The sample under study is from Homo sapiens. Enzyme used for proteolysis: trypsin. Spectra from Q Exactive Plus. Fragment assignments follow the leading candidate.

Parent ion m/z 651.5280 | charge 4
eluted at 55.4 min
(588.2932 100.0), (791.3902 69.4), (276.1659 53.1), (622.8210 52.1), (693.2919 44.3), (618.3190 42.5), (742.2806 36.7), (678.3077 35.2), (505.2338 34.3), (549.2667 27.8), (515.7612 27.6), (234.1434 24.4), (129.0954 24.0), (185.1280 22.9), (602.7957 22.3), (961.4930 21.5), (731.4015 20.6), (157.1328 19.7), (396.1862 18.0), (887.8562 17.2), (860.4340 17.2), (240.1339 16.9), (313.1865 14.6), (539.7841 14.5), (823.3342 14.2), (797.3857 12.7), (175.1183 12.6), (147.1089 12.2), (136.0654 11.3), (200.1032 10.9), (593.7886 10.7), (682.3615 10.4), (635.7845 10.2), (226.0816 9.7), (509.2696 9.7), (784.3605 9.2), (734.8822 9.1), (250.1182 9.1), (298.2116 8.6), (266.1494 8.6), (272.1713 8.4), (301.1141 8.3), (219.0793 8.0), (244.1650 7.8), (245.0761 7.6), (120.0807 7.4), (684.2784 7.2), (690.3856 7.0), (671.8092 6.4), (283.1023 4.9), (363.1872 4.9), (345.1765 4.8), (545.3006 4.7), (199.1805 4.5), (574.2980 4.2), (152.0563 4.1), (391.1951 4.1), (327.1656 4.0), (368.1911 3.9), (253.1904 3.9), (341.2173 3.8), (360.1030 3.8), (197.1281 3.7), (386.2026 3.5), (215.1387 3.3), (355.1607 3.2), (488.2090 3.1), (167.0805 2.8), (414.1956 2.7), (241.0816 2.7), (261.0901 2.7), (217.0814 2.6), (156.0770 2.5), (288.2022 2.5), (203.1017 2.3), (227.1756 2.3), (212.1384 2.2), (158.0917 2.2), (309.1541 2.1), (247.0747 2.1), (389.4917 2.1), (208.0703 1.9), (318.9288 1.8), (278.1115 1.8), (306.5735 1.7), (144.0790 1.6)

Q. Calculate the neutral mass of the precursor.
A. (m/z − 1.00728) × 4 = 2602.083 Da.

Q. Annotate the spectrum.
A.
- 175.1183: y1
- 276.1659: y2
- 391.1951: y3
- 505.2338: y4
- 618.3190: y5
- 731.4015: y6
- 742.2806: b12^2
- 158.0917: y1-NH3
- 488.2090: y4-NH3
- 784.3605: b7-H3PO4
- 635.7845: b11-H3PO4^2
- 693.2919: b12-H3PO4^2
- 823.3342: b14-H3PO4^2
- 887.8562: b15-H3PO4^2
- 341.2173: int. LLN
- 360.1030: int. DED

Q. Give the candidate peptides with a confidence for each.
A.
1. KREEGS(+79.97)DIEDEDMEELLNDTR: 99%

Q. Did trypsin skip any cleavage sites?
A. It contains 2, located after K1 and R2.